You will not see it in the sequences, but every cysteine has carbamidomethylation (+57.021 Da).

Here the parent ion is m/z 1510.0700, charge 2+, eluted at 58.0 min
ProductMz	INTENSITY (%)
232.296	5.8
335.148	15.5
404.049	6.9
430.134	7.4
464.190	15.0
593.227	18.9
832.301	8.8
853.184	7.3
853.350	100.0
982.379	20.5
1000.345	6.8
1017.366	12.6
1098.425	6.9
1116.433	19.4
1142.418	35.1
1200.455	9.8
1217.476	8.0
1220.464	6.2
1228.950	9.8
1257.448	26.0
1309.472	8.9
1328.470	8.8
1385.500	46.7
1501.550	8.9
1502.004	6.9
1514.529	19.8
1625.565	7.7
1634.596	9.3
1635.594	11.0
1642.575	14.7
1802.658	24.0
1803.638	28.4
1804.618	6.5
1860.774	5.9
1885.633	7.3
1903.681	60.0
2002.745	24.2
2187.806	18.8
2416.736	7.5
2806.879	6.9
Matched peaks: 335.148 (y(2) +CR); 464.190 (y(3) +E); 593.227 (y(4) +E); 853.350 (y(6) +PY); 982.379 (y(7) +E); 1142.418 (y(8) +C); 1257.448 (y(9) +D); 1328.470 (y(10) +A); 1385.500 (y(11) +G); 1514.529 (y(12) +E); 1642.575 (y(13) +Q); 1802.658 (y(14) +C); 1903.681 (y(15) +T); 2002.745 (y(16) +V); 2187.806 (y(18) +GQ); 1200.455 (y(20)^2+ +PD); 1228.950 (y(21)^2+ +G); 832.301 (b(7)); 1017.366 (b(9) +GQ); 1116.433 (b(10) +V); 1217.476 (b(11) +T); 1634.596 (b(14) +CQE); 1625.565 (y(13)-NH3); 1885.633 (y(15)-H2O); 1220.464 (y(21)-NH3^2+); 1000.345 (b(9)-NH3); 1098.425 (b(10)-H2O); 1501.550 (p-NH3^2+); 430.134 (int(CGPD)); 1635.594 (b(14) isotope)
Peptide call: LCECGPDGQVTCQEGADCEPYEECR
Assignment confidence: secure
Modifications: only the fixed ones
Formula: C117H179N35O49S5
Theoretical neutral mass: 3018.1194 Da
Backbone bonds with an ion: 17 of 24
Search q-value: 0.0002
Protein match: Mucin-2 (Fcgbp, E9Q9C6)
Location: 1994-2018
Observed mass: 3018.125 Da
Order not shown by the fragments: L1-C4, P6-D7, G8-Q9, P20-Y21, C24-R25

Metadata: Conditions of this sample: strain: C57BL/6J; material: feces; treatment: 20% casein protein diet. Proteolysis: trypsin. Fragment spectra were generated by HCD and measured on Q Exactive HF.